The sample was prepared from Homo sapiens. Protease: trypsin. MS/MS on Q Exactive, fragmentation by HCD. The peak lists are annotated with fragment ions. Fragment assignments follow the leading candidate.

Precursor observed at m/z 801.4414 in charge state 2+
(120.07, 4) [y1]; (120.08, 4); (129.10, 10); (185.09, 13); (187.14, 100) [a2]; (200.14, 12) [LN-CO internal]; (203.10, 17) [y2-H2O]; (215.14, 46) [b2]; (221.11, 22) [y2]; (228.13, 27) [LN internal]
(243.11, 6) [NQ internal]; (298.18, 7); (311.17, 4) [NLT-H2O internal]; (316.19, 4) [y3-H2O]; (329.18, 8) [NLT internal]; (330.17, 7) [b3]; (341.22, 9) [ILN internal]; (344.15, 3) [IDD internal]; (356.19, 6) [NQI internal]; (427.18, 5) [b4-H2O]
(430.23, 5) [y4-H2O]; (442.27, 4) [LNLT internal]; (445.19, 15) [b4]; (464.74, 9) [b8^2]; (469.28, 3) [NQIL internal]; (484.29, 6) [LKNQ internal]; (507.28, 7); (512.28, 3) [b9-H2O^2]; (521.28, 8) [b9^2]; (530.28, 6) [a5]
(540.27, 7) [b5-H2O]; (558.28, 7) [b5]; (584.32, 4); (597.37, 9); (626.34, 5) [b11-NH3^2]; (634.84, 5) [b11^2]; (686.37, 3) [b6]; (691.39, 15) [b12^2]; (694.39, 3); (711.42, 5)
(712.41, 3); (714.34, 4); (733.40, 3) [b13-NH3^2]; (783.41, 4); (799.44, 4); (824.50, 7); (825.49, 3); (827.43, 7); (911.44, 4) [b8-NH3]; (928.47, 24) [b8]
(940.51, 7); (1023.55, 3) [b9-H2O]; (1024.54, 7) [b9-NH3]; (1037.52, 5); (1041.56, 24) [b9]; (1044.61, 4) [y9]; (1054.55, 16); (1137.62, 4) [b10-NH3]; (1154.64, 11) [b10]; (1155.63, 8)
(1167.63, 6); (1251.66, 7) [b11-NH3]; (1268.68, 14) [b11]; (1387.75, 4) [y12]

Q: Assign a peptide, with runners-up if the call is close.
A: TIDDLKNQILNLTT (0.99)

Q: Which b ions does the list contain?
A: b2, b3, b4, b5, b6, b8, b9, b10, b11 and b12.

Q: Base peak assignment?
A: m/z: 187.14 | Ion: a2 | Description: the first 2 residues (TI), charge 1+, minus CO

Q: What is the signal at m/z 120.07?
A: The peak at m/z 120.07 is assigned to y1, which represents the last residue (T), charge 1+.

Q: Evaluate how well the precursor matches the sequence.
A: The m/z should be 801.4409 in theory, so the error is +0.7 ppm.